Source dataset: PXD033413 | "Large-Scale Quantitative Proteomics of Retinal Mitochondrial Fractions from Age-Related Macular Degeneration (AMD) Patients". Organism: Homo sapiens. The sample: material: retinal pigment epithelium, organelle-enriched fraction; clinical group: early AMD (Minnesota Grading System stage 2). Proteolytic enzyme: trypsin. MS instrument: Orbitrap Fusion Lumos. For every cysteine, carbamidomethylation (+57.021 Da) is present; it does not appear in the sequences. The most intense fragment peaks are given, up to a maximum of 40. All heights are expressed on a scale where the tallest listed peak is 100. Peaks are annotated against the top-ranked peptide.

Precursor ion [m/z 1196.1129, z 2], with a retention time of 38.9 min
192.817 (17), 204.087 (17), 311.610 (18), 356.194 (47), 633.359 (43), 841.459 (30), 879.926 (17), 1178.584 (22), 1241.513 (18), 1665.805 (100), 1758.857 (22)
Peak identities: {"356.194": "b3", "633.359": "y5", "841.459": "y7", "879.926": "b15²⁺", "1665.805": "y14", "1758.857": "b15"}
Possible sequences: {"LNQLEKPPEKEEDHAPEFIK": "60%"}
Measured neutral mass: 2390.211 Da